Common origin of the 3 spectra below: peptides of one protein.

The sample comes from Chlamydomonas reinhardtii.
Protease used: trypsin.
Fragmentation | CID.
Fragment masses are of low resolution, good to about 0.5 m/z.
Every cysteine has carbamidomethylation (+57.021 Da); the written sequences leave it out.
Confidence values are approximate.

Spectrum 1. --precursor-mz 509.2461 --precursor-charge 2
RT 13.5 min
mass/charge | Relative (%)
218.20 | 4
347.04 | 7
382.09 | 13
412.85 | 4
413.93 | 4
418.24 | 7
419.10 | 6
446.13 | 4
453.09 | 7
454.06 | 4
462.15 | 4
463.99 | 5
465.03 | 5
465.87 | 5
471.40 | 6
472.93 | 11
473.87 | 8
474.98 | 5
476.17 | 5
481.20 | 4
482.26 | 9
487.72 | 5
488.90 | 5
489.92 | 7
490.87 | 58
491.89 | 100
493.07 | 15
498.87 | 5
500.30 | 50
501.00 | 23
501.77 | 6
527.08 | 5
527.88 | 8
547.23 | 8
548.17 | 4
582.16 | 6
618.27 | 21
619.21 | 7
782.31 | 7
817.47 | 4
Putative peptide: EAAQAEAEAK
P(correct): 0.99
Next best: n/a
Fragment ions: y2 (218.20), y3 (347.04), b4-H2O (382.09), y4 (418.24), b5-H2O (453.09), precursor-H2O^2 (500.30), y5 (547.23), y5 iso1 (548.17), b6-H2O (582.16), y6 (618.27), y6 iso1 (619.21), b8-H2O (782.31), y8 (817.47)

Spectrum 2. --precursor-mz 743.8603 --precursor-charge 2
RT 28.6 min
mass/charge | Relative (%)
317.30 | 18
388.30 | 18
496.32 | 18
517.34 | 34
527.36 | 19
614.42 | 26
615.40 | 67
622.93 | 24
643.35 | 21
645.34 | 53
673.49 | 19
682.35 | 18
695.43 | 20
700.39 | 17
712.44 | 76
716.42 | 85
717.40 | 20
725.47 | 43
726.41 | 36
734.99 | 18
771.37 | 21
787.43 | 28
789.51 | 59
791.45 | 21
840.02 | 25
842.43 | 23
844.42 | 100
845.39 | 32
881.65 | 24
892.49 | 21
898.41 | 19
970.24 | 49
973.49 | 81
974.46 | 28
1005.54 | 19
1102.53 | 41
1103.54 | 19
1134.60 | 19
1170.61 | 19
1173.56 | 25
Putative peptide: ELAAEEGAAQEAAAR
P(correct): 0.99
Next best: n/a
Fragment ions: y3 (317.30), y4 (388.30), b5-H2O (496.32), y5 (517.34), y13^2 (622.93), b6 (643.35), y6 (645.34), b7-H2O (682.35), b7 (700.39), y7 (716.42), y7 iso1 (717.40), precursor-H2O^2 (734.99), b8 (771.37), y8 (787.43), b9 (842.43), y9 (844.42), y9 iso1 (845.39), y10 (973.49), y10 iso1 (974.46), y11 (1102.53), y11 iso1 (1103.54), b12 (1170.61), y12 (1173.56)

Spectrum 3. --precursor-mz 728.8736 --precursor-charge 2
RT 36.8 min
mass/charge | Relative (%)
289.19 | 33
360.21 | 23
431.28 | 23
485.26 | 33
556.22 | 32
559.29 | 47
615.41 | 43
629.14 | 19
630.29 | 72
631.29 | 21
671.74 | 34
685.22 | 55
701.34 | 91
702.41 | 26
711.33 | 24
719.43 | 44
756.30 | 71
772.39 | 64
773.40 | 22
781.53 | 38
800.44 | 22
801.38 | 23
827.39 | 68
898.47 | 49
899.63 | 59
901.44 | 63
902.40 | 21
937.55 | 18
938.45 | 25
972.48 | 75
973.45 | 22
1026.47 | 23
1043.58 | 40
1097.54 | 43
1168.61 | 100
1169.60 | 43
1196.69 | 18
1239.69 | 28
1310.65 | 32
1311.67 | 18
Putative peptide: AEAAAAAEAAAQAAAAK
P(correct): 0.99
Next best: n/a
Fragment ions: y3 (289.19), y4 (360.21), y5 (431.28), b6 (485.26), b7 (556.22), y6 (559.29), y15^2 (629.14), y7 (630.29), y7 iso1 (631.29), b8 (685.22), y8 (701.34), y8 iso1 (702.41), b9 (756.30), y9 (772.39), y9 iso1 (773.40), b10 (827.39), b11 (898.47), y10 (901.44), y10 iso1 (902.40), y11 (972.48), y11 iso1 (973.45), b12 (1026.47), y12 (1043.58), b13 (1097.54), b14 (1168.61), b14 iso1 (1169.60), b15 or y15-NH3 (1239.69), b16 (1310.65), b16 iso1 (1311.67)

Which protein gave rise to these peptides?
Sec20 C-terminal domain-containing protein (CHLRE_02g090650v5, A0A2K3E180).